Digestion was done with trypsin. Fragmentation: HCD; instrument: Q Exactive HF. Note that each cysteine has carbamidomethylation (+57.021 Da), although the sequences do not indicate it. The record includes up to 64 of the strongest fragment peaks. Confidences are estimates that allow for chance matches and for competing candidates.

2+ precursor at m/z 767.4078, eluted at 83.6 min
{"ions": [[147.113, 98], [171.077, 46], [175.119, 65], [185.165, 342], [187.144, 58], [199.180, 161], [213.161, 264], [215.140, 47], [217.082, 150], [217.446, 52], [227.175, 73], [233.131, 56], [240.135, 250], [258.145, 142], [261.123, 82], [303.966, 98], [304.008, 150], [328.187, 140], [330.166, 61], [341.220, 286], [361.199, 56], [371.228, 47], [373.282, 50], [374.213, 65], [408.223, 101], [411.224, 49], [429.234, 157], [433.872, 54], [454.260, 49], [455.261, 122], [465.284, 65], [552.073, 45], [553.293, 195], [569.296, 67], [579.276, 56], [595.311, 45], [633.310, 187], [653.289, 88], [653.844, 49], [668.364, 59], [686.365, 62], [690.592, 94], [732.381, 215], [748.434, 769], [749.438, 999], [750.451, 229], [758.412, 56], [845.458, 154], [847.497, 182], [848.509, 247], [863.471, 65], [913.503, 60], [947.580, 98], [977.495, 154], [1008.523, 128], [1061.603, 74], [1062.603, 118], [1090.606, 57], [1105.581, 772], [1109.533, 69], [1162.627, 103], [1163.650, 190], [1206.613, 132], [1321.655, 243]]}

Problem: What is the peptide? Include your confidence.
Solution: VLDTPYLVNSAWR (0.99)

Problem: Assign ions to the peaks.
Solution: 175.119 is y1 | 361.199 is y2 | 633.310 is y5 | 732.381 is y6 | 845.458 is y7 | 1008.523 is y8 | 1105.581 is y9 | 553.293 is y9^2 | 1206.613 is y10 | 1321.655 is y11 | 213.161 is b2 | 328.187 is b3 | 429.234 is b4 | 595.311 is y10-17^2 | 411.224 is b4-18 | 185.165 is a2 | 330.166 is int. LDT
Probable co-eluting peptide: GSLLTDVVPPVNPPK [z=2] - 147.113 is y1 | 258.145 is b3 | 341.220 is y3 | 371.228 is b4 | 455.261 is y4 | 748.434 is y7 | 1061.603 is y10